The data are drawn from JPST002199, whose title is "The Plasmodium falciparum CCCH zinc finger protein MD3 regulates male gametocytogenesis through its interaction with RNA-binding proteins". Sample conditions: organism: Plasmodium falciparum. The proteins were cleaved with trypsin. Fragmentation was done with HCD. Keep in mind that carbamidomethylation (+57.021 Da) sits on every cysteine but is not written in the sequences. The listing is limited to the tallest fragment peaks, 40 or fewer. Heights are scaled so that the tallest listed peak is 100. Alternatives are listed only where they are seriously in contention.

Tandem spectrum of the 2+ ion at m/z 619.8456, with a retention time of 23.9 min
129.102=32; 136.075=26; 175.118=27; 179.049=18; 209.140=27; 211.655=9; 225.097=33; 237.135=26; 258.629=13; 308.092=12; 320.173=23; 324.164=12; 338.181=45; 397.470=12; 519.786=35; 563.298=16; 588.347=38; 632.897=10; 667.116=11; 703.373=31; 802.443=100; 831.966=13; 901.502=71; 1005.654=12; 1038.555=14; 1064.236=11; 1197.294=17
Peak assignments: 175.118 is y1; 588.347 is y5; 703.373 is y6; 802.443 is y7; 901.502 is y8; 1038.555 is y9; 519.786 is y9++; 563.298 is y10++; 338.181 is b3; 320.173 is b3-H2O; 209.140 is int(HV-CO); 225.097 is int(SH); 237.135 is int(HV); 324.164 is int(SHV)
Sequences that fit:
  ISHVVDINSVR: 99%
Precursor error: -1.0 ppm; Intensity explained: 72%; Precursor neutral mass: 1237.677 Da; Order not shown by the fragments: I7-V10